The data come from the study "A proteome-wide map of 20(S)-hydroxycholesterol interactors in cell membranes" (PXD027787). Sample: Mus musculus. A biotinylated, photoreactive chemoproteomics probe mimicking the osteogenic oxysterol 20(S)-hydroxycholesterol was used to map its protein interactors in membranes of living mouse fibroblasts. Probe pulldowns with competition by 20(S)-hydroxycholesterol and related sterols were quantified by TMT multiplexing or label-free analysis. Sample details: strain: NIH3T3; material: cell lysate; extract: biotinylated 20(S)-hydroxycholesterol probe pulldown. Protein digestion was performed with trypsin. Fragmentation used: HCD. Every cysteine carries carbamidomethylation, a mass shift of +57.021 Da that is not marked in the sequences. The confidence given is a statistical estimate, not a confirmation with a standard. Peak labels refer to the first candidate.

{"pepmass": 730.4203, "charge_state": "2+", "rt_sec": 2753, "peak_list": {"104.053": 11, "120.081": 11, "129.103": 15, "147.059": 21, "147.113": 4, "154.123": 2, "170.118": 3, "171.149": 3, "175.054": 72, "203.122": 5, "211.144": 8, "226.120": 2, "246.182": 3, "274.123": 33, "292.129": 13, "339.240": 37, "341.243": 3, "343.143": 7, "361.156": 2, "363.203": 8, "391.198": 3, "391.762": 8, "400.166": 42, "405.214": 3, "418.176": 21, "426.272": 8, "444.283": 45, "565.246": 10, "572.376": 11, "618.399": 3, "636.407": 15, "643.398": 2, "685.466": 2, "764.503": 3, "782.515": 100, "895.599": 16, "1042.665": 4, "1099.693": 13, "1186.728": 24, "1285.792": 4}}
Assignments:
mz,ion
120.081,Imm-F
129.103,y1-H2O
147.113,y1
211.144,internal LP
274.123,b2
339.240,internal LPK
343.143,b3-H2O
361.156,b3
391.762,y7++
400.166,b4-H2O
405.214,internal SGIF
418.176,b4
426.272,y4-H2O
444.283,y4
572.376,y5
764.503,y7-H2O
782.515,y7
1042.665,y9
1099.693,y10
1186.728,y11
Proposed peptides:
1. CLSGIFLPKLPSK, probability 0.55
2. CSLGFILPKLPSK, probability 0.15
3. CSLGIFLPKLPSK, probability 0.05
Precursor neutral mass: 1458.826 Da